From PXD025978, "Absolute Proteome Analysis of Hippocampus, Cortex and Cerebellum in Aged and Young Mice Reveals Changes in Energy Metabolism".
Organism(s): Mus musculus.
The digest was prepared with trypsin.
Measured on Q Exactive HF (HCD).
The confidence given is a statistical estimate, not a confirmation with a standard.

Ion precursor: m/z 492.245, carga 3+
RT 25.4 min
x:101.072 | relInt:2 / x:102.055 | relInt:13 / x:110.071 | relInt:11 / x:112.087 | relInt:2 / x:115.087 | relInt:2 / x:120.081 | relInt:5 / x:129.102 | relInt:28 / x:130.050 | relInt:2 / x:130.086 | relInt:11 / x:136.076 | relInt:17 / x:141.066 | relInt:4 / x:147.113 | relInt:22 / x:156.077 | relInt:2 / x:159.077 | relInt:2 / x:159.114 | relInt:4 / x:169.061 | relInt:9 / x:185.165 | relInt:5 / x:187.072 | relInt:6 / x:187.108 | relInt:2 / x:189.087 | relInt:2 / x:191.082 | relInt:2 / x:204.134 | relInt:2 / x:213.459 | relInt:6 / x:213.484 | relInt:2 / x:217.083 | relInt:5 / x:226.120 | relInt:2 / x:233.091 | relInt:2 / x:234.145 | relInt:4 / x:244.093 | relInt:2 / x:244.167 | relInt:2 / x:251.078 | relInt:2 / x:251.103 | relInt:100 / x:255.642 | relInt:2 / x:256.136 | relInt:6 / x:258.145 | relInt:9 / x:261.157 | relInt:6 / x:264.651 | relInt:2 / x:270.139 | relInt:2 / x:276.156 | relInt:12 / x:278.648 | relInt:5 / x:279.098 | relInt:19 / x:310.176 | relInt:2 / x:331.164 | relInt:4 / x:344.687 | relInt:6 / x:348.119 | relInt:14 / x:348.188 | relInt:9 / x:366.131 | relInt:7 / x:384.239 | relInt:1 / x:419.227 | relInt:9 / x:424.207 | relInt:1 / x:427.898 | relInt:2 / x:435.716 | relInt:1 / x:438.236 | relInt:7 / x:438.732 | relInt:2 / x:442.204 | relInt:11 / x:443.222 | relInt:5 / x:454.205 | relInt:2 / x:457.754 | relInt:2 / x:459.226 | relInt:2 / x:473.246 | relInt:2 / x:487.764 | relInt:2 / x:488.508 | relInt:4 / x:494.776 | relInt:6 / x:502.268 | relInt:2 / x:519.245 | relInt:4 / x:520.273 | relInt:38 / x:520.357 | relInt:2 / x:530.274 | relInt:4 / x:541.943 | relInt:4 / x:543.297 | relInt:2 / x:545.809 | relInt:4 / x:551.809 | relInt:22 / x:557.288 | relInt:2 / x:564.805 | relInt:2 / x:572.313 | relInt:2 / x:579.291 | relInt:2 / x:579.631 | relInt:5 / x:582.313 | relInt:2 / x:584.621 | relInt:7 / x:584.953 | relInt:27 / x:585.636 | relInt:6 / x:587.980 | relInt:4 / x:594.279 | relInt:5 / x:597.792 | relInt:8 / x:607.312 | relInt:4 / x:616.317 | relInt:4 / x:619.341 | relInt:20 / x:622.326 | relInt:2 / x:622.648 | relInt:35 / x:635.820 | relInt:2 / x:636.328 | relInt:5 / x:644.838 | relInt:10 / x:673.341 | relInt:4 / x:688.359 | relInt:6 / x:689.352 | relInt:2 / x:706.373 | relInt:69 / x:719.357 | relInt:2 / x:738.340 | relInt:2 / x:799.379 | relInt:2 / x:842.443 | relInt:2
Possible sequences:
1. EGGENIRVTEENK 99%
Mods: none | Formula: C59H99N19O25 | Protein's organism: Mus musculus
Annotated peaks:
a1: 102.055
imm R-NH3: 112.087
y1-H2O: 129.102
y1-NH3: 130.086
y1: 147.113
a2: 159.077
b2-H2O: 169.061
b2: 187.072
b3: 244.093
y2: 261.157
y7²⁺: 438.236
y8²⁺: 494.776
y4: 519.245
y10-H2O²⁺: 607.312
y10²⁺: 616.317
y11-H2O²⁺: 635.820
y11²⁺: 644.838
y12²⁺: 673.341
y6: 719.357
Likely co-fragmented peptide: DYSVTANSK, charge 2, m/z 492.74; its peaks: y2 234.145, b2 279.098, y3 348.188, b3 366.131, y4 419.227, y5 520.273, y6 619.341, y7 706.373